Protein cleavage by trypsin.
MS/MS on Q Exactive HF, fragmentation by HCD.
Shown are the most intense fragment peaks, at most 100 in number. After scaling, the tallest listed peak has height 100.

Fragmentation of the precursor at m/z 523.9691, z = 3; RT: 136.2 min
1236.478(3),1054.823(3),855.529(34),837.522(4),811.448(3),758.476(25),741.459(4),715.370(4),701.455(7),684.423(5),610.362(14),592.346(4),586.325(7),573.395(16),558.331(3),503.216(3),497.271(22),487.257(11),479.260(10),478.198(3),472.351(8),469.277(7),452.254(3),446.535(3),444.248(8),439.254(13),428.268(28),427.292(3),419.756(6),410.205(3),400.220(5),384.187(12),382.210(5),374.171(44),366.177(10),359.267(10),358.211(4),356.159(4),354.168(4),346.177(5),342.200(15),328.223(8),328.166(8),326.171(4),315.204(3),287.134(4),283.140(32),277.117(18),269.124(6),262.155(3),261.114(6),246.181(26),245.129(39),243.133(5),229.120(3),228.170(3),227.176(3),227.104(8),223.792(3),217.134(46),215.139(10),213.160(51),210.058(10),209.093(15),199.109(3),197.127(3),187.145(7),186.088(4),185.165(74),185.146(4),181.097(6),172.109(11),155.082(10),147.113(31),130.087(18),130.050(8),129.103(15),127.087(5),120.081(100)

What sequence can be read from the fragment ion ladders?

Precursor at m/z 523.9691 and 3+, hence neutral mass 1568.885 Da.

y ladder, starting at 19.018 for water plus a proton, read from the C-terminus:
y1 147.113: +128.095 = K
y2 246.181: +99.068 = V
y3 359.267: +113.086 = L/I
y4 472.351: +113.084 = L/I
y5 573.395: +101.044 = T
y6 701.455: +128.060 = Q
y7 758.476: +57.021 = G
y8 855.529: +97.053 = P
MH+ exceeds the last y ion by 714.36, corresponding to residues left unassigned

The b ladder begins at 1.007 (a proton) and is read from the N-terminus:
b2 213.160: +212.153 = tentatively L/I + V, order unknown
b3 342.200: +129.040 = E
b4 439.254: +97.054 = P
b5 586.325: +147.071 = F
b6 715.370: +129.045 = E

Sequence with mass gaps: [gap 212.153]EPFEPGQTLLVK. L is written for L/I.

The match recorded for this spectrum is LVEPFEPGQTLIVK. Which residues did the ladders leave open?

Gap 212.153 -> LV (212.152)
The whole peptide comes to 1568.881 Da, against 1568.885 measured.

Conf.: very strong, 99%
Labelled peaks:
immonium F 120.081
int. PG-CO 127.087
y1-H2O 129.103
y1-NH3 130.087
y1 147.113
int. PG 155.082
a2 185.165
int. GQ 186.088
int. TL-CO 187.145
int. TL-H2O 197.127
int. EP-CO 199.109
int. EP-H2O 209.093
b2 213.160
int. TL 215.139
int. PF-CO 217.134
int. EP 227.104
int. LI 227.176
y2-H2O 228.170
int. VE 229.120
int. PF 245.129
y2 246.181
int. GQT-H2O 269.124
int. FE 277.117
int. PGQ 283.140
int. GQT 287.134
int. VEP 326.171
int. TLI 328.223
b3 342.200
int. EPF-H2O 356.159
y3 359.267
int. EPF 374.171
int. PGQT 384.187
int. GQTL 400.220
y8-NH3^2+ 419.756
int. TLIV 427.292
y8^2+ 428.268
b4 439.254
y4 472.351
int. PGQTL 497.271
int. EPFE 503.216
a5 558.331
y5 573.395
b5 586.325
y6-NH3 684.423
y6 701.455
b6 715.370
y7-NH3 741.459
y7 758.476
y8-H2O 837.522
y8 855.529